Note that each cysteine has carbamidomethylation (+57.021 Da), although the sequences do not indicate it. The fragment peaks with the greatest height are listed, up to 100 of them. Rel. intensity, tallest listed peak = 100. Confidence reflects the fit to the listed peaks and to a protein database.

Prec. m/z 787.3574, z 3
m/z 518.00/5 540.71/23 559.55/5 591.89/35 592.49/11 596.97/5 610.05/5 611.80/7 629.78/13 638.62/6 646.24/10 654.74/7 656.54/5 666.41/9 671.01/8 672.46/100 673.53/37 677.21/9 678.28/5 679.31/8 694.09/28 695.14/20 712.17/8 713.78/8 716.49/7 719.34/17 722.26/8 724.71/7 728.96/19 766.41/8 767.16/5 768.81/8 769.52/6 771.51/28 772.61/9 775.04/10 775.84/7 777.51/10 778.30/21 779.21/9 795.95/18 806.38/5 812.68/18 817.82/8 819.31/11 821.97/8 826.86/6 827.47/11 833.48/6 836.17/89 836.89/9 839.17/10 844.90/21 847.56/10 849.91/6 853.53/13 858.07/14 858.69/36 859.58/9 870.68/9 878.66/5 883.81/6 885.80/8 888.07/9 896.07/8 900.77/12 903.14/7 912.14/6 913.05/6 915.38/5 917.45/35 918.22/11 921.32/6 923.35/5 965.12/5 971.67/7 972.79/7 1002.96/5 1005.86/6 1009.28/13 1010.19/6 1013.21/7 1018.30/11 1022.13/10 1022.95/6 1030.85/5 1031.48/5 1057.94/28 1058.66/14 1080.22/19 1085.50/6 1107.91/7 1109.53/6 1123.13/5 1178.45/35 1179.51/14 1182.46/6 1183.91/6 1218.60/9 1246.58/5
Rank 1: SDDGS(+79.97)IEHQEPNLSVPEVVTK
Confidence: 70%
Other contenders: S(+79.97)DDGSIEHQEPNLSVPEVVTK, 30%
Positional isomers that this scan does not fully resolve.
Measured neutral mass: 2359.050 Da
Annotated peaks (top candidate): 540.71 (b10-H3PO4++), 591.89 (y11++), 646.24 (b12-H3PO4++), 656.54 (y12++), 672.46 (y6), 673.53 (y6 iso1), 771.51 (y7), 772.61 (y7 iso1), 836.17 (b15-H2O++), 853.53 (y15++), 858.69 (y8), 859.58 (y8 iso1), 921.32 (b8), 971.67 (y9), 1022.13 (y18++), 1058.66 (b20-H3PO4++), 1178.45 (b10), 1179.51 (b10 iso1)

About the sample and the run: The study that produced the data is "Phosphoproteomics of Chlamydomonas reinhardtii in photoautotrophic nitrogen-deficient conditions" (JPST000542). Experimental condition: organism: Chlamydomonas reinhardtii; material: cells; genotype: wild type; medium: photoautotrophic, nitrogen-deficient, air with 5% CO2. Enzyme: trypsin. MS/MS acquired on LTQ Orbitrap. Low-resolution MS/MS; allow 0.5 m/z on fragment masses.